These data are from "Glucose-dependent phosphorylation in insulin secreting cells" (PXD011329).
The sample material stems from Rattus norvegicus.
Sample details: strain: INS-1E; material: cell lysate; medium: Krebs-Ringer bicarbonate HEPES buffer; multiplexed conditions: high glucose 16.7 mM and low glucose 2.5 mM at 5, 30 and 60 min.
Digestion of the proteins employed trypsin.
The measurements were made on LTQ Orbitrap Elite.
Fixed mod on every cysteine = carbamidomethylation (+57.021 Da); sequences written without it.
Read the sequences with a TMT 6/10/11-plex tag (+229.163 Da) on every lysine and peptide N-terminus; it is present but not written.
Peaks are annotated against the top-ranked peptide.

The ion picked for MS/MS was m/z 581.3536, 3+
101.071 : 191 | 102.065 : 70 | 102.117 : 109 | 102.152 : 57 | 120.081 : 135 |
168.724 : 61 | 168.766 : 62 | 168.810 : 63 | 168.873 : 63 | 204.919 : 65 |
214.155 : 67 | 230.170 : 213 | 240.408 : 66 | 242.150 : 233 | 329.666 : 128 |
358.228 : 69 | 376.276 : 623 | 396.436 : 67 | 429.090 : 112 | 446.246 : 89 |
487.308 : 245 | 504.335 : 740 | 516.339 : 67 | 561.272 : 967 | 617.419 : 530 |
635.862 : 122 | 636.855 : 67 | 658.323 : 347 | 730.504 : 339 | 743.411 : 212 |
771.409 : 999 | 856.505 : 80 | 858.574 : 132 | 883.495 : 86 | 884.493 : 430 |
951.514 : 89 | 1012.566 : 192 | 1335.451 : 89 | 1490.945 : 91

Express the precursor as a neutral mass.
The m/z less the proton mass (1.00728), all multiplied by 3, is 1741.039 Da.

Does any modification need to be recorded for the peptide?
No, nothing to report.

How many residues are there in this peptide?
The peptide is 11 residues long.

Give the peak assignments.
376.276 = y1 +K, 504.335 = y2 +Q, 617.419 = y3 +L, 730.504 = y4 +L, 446.246 = b2 +TD, 561.272 = b3 +D, 658.323 = b4 +P, 771.409 = b5 +L, 884.493 = b6 +L, 487.308 = y2-NH3, 743.411 = a5, 214.155 = int. LQ-CO, 242.150 = int. LQ, 101.071 = Imm-Q, 230.170 = whole tag

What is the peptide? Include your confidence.
TDDPLLQLLQK (confidence 99%)

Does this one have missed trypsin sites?
Zero missed sites.

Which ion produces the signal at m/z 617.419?
That peak, m/z 617.419, is y3: the last 3 residues (LQK), charge 1+.

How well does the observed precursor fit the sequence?
Computed m/z 581.3537, giving -0.1 ppm error.